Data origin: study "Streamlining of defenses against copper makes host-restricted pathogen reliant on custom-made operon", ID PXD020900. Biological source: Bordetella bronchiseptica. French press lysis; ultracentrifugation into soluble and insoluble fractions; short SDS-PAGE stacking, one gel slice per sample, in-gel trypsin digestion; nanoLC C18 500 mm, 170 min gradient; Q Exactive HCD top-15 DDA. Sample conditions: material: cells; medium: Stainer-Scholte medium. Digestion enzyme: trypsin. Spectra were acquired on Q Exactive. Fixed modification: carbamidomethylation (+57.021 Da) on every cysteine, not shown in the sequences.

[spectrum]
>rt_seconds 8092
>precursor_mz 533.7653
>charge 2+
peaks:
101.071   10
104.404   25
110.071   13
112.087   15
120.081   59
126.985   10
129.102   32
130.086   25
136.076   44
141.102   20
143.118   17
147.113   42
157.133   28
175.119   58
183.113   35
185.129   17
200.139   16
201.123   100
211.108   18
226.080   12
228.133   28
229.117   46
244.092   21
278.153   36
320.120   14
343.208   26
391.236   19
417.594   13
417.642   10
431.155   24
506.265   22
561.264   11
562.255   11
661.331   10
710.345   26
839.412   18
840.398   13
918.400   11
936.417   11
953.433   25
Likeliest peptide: INEGFDLMK
Match probability: 99%
Other possibilities: none close
PTMs: none
Molecular formula: C47H75N11O15S
Explained intensity: 41%
Bonds covered: 7 of 8
From protein: S-(hydroxymethyl)glutathione dehydrogenase (L490_4660, A0ABR4RK90)
Protein positions: 349-357
Taxon: Bordetella bronchiseptica
Precursor neutral mass: 1065.516 Da
Stretches of unproven order: G4-F5
Assignments: imm(F) = 120.08; y1-H2O = 129.10; y1-NH3 = 130.09; y1 = 147.11; a2 = 200.14; b2-NH3 = 211.11; b2 = 228.13; y2 = 278.15; int GFD = 320.12; y3 = 391.24; y4 = 506.27; b5 = 561.26; y6 = 710.35; y7 = 839.41; y8-NH3 = 936.42; y8 = 953.43